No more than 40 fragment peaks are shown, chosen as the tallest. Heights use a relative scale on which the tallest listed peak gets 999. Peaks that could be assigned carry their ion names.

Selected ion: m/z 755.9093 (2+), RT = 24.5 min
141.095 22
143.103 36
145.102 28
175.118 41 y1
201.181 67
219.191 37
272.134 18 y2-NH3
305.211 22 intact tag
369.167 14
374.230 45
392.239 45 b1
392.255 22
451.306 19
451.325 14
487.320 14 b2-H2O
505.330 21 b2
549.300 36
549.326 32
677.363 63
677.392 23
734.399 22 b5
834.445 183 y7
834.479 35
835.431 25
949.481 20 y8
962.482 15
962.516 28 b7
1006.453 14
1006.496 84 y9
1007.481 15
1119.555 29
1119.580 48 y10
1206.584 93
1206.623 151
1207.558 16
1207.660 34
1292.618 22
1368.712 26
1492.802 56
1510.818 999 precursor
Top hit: [iTRAQ8plex]-SIGN[Deamidated]GVQ[Deamidated]FLNR (confidence 0.95)
Formula: C59[13C]7H107N18[15N]O21 | Calculated monoisotopic mass: 1509.8094 Da | Intensity explained: 61% | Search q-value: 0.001 | Neutral mass: 1509.804 Da

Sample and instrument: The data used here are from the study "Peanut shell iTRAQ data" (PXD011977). The sample was taken from Arachis hypogaea. Sample conditions: run type: fraction series; material: shell; extract: high-pH reversed-phase peptide fraction; itraq channels: mixed treatment conditions. The protein sample was treated with trypsin for digestion. Data were collected on TripleTOF 5600.